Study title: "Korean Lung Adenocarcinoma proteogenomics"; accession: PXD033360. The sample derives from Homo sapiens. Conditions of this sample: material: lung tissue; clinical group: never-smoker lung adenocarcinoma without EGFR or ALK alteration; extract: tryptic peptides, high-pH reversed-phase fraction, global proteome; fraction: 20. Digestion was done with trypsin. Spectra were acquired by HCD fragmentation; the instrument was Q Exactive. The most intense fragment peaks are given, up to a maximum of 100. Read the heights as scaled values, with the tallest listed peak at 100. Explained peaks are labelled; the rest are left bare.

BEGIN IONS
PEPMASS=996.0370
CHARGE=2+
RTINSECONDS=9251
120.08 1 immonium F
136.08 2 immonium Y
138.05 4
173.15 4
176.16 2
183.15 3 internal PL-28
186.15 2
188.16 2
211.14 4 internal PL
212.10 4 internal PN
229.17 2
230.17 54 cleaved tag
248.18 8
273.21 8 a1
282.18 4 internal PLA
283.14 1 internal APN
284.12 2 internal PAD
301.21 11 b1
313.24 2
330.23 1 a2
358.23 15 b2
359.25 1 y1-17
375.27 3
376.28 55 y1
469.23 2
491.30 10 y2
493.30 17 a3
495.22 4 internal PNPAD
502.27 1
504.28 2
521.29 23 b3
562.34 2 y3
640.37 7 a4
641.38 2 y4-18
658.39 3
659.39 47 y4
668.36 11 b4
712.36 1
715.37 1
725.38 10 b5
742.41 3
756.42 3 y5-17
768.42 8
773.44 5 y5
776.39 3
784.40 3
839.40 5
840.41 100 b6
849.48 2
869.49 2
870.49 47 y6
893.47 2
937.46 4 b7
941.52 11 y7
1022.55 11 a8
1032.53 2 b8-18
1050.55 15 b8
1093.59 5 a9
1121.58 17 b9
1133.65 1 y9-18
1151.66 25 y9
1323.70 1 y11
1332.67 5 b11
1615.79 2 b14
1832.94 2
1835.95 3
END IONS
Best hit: [TMT6plex]-AGYFGDPLAPNPADK[TMT6plex] 0.99
Modifications: a TMT 6/10/11-plex tag on the N-terminus and a TMT 6/10/11-plex tag on K15; Elemental formula: C86[13C]8H141N19[15N]2O26; Monoisotopic mass: 1990.0566 Da; Precursor error: +1.4 ppm; Explained intensity: 88%; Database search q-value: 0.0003; Protein match: Laminin subunit gamma-2 (LAMC2, Q13753); Residues: 555-569; Protein's organism: Homo sapiens